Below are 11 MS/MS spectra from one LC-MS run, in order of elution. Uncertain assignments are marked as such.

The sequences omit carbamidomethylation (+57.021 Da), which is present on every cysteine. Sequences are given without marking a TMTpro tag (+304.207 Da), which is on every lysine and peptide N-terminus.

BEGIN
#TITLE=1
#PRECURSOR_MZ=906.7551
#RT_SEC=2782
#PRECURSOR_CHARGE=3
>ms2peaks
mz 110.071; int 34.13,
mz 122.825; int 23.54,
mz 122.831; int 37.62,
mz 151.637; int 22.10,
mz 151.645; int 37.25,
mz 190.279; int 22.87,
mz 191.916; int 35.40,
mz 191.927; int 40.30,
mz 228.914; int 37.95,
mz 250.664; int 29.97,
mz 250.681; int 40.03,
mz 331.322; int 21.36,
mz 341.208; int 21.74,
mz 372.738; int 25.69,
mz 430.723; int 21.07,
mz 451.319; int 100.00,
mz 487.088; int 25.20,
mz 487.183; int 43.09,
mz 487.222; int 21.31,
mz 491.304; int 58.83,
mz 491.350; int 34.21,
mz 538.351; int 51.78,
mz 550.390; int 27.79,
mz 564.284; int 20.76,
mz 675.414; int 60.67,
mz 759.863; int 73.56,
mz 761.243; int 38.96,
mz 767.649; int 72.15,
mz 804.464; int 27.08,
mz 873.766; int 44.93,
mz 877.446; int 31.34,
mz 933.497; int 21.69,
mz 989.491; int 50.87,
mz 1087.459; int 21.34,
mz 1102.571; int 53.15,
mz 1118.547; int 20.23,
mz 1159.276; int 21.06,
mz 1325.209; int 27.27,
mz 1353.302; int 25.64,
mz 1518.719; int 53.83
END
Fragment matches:
immonium H 110.071
y1 451.319
y2 538.351
y3 675.414
y10 2+ 759.863
y4 804.464
y5 933.497
b7-H3PO4 989.491
b7 1087.459
b8-H3PO4 1102.571
y10 1518.719
Interpretation: S(+79.97)QEGTAEIPAECQEEHSK - 55% or SQEGT(+79.97)AEIPAECQEEHSK - 35%
Protein: 182 kDa tankyrase-1-binding protein (Tnks1bp1, P58871) | Neutral mass: 2717.243 Da

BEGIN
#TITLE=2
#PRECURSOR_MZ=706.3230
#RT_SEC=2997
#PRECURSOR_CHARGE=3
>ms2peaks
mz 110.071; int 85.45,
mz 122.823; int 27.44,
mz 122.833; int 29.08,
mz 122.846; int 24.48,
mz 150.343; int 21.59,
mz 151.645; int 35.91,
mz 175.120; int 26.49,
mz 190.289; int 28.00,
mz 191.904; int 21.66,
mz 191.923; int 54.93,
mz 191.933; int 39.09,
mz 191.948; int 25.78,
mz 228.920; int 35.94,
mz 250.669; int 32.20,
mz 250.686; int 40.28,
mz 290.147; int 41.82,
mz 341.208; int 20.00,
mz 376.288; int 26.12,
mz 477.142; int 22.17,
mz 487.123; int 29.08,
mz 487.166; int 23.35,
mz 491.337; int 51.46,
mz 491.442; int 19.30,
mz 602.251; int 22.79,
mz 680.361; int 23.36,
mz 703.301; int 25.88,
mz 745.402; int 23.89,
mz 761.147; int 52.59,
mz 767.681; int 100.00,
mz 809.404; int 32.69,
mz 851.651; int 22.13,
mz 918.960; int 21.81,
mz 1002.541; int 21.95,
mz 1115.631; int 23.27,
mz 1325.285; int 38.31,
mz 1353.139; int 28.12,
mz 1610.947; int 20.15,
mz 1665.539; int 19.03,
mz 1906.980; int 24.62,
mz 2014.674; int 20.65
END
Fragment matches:
immonium H 110.071
y1 175.120
y2 290.147
a1 376.288
y5-H3PO4 602.251
b3 680.361
y6-H3PO4 703.301
b4-CH4SO 745.402
b4 809.404
b7-CH4SO 1002.541
b8-CH4SO 1115.631
Interpretation: VM(+15.99)EEVSAIHTS(+79.97)QDDR - 85%
Elemental formula: C77[13C]7H139N22[15N]2O35PS | Precursor mass error: +0.1 ppm | Protein: Adenomatous polyposis coli protein (Apc, Q61315) | Neutral mass: 2115.947 Da

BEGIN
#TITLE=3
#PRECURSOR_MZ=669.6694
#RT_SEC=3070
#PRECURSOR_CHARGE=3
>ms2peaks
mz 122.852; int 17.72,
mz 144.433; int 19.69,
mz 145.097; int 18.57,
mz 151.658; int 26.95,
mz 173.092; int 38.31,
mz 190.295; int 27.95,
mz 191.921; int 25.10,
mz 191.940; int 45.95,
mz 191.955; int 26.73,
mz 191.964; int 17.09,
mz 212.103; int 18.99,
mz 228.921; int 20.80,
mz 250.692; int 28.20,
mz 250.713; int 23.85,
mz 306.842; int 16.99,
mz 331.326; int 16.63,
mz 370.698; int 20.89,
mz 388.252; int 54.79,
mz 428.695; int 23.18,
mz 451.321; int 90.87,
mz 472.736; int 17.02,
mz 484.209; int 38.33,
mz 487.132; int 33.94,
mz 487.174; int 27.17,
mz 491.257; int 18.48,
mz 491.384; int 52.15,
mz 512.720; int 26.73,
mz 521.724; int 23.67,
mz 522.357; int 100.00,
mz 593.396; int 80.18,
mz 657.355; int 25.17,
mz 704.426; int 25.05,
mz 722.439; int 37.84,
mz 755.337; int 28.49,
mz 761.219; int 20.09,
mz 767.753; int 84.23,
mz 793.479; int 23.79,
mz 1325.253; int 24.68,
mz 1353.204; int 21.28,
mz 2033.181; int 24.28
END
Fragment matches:
y1 451.321
y2 522.357
y3 593.396
b4-H3PO4 657.355
y4-H2O 704.426
y4 722.439
b4 755.337
y5 793.479
Interpretation: T(+79.97)PGDTEGATAEAAK - 90%
Elemental formula: C69[13C]14H138N17[15N]4O33P | Precursor mass error: +0.5 ppm | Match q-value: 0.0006 | Protein: Cortactin-binding protein 2 (Cttnbp2, B9EJA2) | Neutral mass: 2005.986 Da

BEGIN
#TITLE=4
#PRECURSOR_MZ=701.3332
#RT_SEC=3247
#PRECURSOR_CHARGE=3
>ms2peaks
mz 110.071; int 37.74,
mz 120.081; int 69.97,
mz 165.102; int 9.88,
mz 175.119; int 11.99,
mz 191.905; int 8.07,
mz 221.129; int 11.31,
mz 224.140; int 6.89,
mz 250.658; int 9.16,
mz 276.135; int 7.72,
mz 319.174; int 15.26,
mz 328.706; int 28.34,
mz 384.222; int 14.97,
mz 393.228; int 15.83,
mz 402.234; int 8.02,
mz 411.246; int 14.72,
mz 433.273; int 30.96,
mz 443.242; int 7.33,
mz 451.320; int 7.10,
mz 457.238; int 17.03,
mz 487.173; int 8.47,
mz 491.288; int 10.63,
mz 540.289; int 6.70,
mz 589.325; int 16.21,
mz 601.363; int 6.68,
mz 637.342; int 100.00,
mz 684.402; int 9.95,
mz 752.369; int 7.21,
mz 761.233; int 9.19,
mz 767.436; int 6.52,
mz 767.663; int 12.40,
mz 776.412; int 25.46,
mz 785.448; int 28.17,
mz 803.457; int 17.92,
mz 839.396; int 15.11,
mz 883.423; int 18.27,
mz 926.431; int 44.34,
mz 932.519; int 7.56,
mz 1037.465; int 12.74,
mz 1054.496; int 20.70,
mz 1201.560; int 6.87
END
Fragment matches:
immonium H 110.071
immonium F 120.081
y1 175.119
int. FQ 276.135
y5 2+ 319.174
y3 411.246
b1 433.273
y4 540.289
b3-H3PO4 589.325
y5 637.342
y6 752.369
b5-H3PO4 803.457
y7 839.396
b5-H2O 883.423
y8 926.431
y9-NH3 1037.465
y9 1054.496
y10 1201.560
Interpretation: QSS(+79.97)LTFQSSDPEHVR - 50% or QS(+79.97)SLTFQSSDPEHVR - 45%
Protein: Cordon-bleu protein-like 1 (Cobll1, Q3UMF0) | Neutral mass: 2100.978 Da

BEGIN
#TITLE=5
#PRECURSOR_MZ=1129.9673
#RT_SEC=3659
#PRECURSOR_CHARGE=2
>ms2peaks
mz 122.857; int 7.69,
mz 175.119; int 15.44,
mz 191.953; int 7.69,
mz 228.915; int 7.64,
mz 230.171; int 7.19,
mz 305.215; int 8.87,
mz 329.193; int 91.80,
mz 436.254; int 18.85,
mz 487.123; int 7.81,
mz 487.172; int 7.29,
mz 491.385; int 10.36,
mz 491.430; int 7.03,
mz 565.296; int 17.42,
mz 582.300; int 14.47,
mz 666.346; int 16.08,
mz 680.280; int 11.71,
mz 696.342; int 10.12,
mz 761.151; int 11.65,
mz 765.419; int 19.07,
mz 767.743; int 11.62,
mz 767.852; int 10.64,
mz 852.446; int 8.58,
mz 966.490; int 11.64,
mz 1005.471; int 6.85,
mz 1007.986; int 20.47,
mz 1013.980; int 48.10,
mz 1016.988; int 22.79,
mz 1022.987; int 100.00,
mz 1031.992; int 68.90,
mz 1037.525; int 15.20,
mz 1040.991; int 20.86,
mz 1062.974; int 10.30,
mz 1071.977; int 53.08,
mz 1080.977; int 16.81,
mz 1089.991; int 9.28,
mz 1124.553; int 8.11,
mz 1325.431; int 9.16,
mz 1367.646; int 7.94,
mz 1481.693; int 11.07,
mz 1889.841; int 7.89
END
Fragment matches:
y1 175.119
tag ion 305.215
y3 329.193
b1 436.254
b2 565.296
y6-H3PO4 582.300
b3 666.346
y6 680.280
y7-H3PO4 696.342
b4 765.419
b5 852.446
b6 966.490
b7 1037.525
precursor-H3PO4 2+ 1080.977
b8 1124.553
b11-H3PO4 1367.646
b12-H3PO4 1481.693
Interpretation: METVSNASSSS(+79.97)NPSS(+79.97)PGR - 40% or METVSNASSS(+79.97)SNPSS(+79.97)PGR - 25% or METVSNASS(+79.97)SSNPSS(+79.97)PGR - 25%
Protein: Sister chromatid cohesion protein PDS5 homolog B (Pds5b, Q4VA53) | Neutral mass: 2257.920 Da

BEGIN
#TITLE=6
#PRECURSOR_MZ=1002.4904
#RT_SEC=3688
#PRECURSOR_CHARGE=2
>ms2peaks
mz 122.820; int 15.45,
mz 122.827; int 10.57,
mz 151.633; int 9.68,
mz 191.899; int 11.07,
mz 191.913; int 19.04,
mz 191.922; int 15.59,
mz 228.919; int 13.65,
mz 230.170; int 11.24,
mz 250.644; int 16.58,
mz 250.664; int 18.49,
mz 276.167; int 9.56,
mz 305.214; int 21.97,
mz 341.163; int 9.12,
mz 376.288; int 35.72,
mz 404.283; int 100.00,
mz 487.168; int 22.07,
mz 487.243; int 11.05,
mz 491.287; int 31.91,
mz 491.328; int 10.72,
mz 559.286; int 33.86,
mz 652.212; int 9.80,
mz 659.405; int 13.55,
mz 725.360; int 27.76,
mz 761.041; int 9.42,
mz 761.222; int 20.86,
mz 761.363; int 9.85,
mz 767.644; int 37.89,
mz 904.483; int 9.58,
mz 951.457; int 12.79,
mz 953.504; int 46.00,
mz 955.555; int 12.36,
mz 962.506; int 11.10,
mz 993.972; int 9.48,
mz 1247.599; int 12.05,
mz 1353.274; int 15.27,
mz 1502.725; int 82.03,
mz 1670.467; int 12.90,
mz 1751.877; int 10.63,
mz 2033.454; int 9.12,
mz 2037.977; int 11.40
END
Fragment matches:
y2 276.167
tag ion 305.214
a1 376.288
b1 404.283
y5 559.286
b4 659.405
y7-H3PO4 725.360
y9-H3PO4 951.457
precursor-H3PO4 2+ 953.504
b8 955.555
precursor-NH3 2+ 993.972
y13-H3PO4 1247.599
y16-H3PO4 1502.725
Interpretation: VPASPAGAPEPS(+79.97)PGETR - 90%
Elemental formula: C77[13C]7H136N21[15N]2O31P | Precursor mass error: -1.2 ppm | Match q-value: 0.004 | Protein: Transmembrane 217, retrotransposed (Tmem271rt, A0A1Y7VLQ2) | Neutral mass: 2002.966 Da

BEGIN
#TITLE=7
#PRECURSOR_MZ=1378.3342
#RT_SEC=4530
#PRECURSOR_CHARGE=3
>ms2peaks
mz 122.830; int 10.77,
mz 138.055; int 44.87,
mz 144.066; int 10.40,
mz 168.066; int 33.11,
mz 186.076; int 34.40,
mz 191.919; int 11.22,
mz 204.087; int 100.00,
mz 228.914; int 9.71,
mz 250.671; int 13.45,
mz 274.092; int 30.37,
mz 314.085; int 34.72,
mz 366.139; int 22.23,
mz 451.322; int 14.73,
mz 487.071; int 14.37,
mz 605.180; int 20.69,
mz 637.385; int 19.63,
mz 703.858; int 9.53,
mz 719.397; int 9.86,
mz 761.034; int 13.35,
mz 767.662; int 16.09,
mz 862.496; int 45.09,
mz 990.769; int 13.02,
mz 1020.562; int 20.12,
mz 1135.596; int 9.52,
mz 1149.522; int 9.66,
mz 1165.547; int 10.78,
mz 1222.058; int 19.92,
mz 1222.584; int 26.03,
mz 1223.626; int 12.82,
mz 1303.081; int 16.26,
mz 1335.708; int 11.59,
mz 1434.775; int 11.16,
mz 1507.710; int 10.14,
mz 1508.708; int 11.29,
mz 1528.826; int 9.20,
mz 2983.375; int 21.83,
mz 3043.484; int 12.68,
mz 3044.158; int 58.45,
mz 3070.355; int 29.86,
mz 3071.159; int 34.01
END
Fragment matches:
y1 451.322
y3 637.385
b3 719.397
y5 862.496
y7 1020.562
y8 1135.596
b7 1165.547
y10 1335.708
y11 1434.775
b10 1507.710
b10 M+1 1508.708
Interpretation: REESPM(+15.99)DVDQPS(+79.97)PSAQDTQSIVISDGTPQGEK - 45% or REESPM(+15.99)DVDQPSPSAQDTQS(+79.97)IVISDGTPQGEK - 15% or REESPM(+15.99)DVDQPSPS(+79.97)AQDTQSIVISDGTPQGEK - 15% or REESPM(+15.99)DVDQPSPSAQDT(+79.97)QSIVISDGTPQGEK - 10%
Protein: E3 ubiquitin-protein ligase HUWE1 (Huwe1, Q7TMY8) | Neutral mass: 4131.981 Da

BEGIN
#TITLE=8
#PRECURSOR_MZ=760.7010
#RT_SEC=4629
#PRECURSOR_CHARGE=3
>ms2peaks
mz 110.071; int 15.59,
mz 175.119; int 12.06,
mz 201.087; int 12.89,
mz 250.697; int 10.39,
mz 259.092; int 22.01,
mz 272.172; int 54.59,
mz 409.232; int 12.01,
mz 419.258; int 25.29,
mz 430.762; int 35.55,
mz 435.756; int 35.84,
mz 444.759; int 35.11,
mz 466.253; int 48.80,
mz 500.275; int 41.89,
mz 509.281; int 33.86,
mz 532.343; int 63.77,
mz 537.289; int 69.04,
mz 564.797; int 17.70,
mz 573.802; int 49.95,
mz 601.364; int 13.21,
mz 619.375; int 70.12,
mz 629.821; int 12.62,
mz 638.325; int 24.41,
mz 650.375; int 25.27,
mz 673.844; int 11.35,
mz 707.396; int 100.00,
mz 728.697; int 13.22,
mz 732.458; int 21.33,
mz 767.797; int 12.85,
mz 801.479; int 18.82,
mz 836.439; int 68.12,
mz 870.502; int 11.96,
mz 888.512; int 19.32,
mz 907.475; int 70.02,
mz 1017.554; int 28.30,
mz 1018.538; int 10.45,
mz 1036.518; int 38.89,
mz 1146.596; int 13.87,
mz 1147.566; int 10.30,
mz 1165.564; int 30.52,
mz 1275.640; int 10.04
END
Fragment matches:
immonium H 110.071
y1 175.119
int. EA 201.087
int. EE 259.092
y2 272.172
y3 409.232
b1 419.258
y4 466.253
b2 532.343
y5 537.289
b3-H2O 601.364
b3 619.375
y6 650.375
y7 707.396
b4 732.458
b5-H3PO4 801.479
y8 836.439
b6-H3PO4 888.512
y9 907.475
b7-H3PO4 1017.554
y10 1036.518
b8-H3PO4 1146.596
y11 1165.564
b9-H3PO4 1275.640
Interpretation: NISLS(+79.97)SEEEAEGLAGHPR - 60% or NISLSS(+79.97)EEEAEGLAGHPR - 40%
Protein: Rab-like protein 6 (Rabl6, Q5U3K5) | Neutral mass: 2279.081 Da

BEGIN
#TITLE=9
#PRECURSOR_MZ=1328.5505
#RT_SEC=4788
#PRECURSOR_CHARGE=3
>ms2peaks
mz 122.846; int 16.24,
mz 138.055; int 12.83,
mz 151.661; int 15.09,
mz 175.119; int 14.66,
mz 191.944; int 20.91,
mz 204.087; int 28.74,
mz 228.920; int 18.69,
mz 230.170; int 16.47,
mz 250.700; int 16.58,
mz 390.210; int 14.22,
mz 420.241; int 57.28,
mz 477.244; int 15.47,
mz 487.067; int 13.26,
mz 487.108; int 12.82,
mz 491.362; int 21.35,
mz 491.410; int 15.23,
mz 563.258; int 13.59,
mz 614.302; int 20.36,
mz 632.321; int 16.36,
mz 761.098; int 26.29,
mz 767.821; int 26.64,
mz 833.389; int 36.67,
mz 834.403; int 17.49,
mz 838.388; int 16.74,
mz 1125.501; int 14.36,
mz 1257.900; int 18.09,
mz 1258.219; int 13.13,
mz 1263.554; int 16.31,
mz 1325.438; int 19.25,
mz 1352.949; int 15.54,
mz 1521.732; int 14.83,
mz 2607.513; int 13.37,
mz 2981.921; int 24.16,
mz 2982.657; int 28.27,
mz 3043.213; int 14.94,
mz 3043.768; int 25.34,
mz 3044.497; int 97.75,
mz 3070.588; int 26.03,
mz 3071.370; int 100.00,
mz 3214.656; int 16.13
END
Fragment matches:
y1 175.119
y3 390.210
b1 420.241
y4 477.244
y10 2+ 563.258
y5 614.302
b3 632.321
b5 833.389
y7 838.388
y10 1125.501
b11 1521.732
Interpretation: DPDSNPYSLLDNTES(+79.97)DQTADT(+79.97)DASESHHSTNR - 10% or DPDSNPYS(+79.97)LLDNTES(+79.97)DQTADTDASESHHSTNR - 10% or DPDSNPYSLLDNTES(+79.97)DQT(+79.97)ADTDASESHHSTNR - 10% or DPDSNPYSLLDNT(+79.97)ES(+79.97)DQTADTDASESHHSTNR - 10%
Neutral mass: 3982.630 Da

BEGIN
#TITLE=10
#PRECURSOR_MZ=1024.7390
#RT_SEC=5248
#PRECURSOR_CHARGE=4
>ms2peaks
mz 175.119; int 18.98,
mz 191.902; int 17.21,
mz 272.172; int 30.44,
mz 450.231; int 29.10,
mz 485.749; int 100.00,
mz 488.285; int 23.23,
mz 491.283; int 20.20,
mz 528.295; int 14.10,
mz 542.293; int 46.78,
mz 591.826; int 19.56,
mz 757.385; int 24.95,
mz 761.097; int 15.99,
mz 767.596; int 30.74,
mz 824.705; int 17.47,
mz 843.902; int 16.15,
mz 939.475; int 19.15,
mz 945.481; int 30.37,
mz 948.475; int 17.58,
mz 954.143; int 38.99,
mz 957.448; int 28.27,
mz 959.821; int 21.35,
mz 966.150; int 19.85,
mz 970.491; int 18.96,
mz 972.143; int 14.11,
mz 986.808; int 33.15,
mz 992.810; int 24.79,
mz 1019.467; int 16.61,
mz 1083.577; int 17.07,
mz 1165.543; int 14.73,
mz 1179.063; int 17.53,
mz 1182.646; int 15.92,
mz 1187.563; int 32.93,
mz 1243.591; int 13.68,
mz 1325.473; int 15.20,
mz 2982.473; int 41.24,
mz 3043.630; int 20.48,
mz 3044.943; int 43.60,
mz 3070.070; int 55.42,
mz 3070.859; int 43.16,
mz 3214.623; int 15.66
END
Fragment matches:
y1 175.119
b5 2+ 450.231
b6 2+ 485.749
y4 488.285
b7 2+ 542.293
b8 2+ 591.826
y21 3+ 824.705
y14 2+ 843.902
b6 970.491
b7 1083.577
b8 1182.646
y21-H3PO4 2+ 1187.563
Interpretation: EHAQEAIVWQQPPPTS(+79.97)PEPLEDEDRQTDAELR - 75% or EHAQEAIVWQQPPPT(+79.97)SPEPLEDEDRQTDAELR - 15%
Neutral mass: 4094.927 Da

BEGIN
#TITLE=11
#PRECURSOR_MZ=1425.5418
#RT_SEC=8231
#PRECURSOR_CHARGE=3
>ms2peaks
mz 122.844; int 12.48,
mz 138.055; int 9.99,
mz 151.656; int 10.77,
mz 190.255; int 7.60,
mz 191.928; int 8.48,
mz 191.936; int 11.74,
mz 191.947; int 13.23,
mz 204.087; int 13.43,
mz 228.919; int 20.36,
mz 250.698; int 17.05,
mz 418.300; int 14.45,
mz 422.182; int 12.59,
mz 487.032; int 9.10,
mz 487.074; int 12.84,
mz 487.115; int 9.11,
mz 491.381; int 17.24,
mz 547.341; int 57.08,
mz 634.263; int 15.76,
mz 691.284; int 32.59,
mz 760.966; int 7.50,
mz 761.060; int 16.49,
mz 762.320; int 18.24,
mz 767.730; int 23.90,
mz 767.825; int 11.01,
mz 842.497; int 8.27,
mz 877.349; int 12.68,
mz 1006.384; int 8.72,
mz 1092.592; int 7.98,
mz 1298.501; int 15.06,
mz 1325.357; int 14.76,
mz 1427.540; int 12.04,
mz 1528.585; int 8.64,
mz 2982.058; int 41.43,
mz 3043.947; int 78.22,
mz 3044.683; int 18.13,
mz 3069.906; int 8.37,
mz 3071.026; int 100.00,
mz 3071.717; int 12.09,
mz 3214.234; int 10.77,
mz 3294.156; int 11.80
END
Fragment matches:
b1 418.300
y3 422.182
b2 547.341
y5 634.263
y6 691.284
y7 762.320
b5 842.497
y8 877.349
y9 1006.384
b7 1092.592
y11 1298.501
y12 1427.540
y13 1528.585
Interpretation: IEPPTSYVS(+79.97)DGCADGEES(+79.97)DCLTEYEEDAGPDCSR - 70% or IEPPTS(+79.97)YVSDGCADGEES(+79.97)DCLTEYEEDAGPDCSR - 5%
Neutral mass: 4273.604 Da

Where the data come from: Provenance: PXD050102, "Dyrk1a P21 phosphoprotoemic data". The material is from Mus musculus. The study characterises knock-in mice carrying a human autism-linked Dyrk1a frameshift mutation (I48K) and tests whether early chronic lithium treatment rescues their phenotypes. Whole-brain phospho-proteomes were compared between wild-type and mutant mice, vehicle- or lithium-treated, at postnatal day 21. Only two fraction runs are deposited, so each run likely holds several conditions. The sample: material: whole brain; time: postnatal day 21; extract: phosphopeptide immunoaffinity enrichment. Protein digestion was performed with trypsin. Fragmentation: HCD; instrument: Orbitrap Fusion.